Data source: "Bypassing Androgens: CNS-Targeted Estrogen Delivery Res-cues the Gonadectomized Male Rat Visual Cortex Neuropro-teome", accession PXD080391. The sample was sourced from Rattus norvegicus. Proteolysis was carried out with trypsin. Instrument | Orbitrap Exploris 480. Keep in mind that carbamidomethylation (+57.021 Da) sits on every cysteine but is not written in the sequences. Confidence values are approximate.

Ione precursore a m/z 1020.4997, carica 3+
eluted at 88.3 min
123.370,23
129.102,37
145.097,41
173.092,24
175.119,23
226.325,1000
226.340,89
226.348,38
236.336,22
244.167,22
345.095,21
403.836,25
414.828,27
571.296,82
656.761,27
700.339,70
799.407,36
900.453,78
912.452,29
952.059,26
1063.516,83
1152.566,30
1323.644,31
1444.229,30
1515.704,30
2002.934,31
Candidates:
* TASGVTQLADIYEKYQDLYTVEPNNAR (probable)
PTMs: none; Formula: C134H207N35O47; Theoretical neutral mass: 3058.4884 Da; Share of listed intensity explained: 24%; Backbone bonds with an ion: 8 of 26; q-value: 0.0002; Protein match: Voltage-dependent calcium channel subunit alpha-2/delta-1 (Cacna2d1, P54290); Location: 50-76; Taxon: Rattus norvegicus; Precursor neutral mass: 3058.477 Da
Labelled peaks: 1063.516: y9; 571.296: y5; 900.453: y8; 700.339: y6; 145.097: a2; 799.407: y7; 2002.934: y16; 173.092: b2; 175.119: y1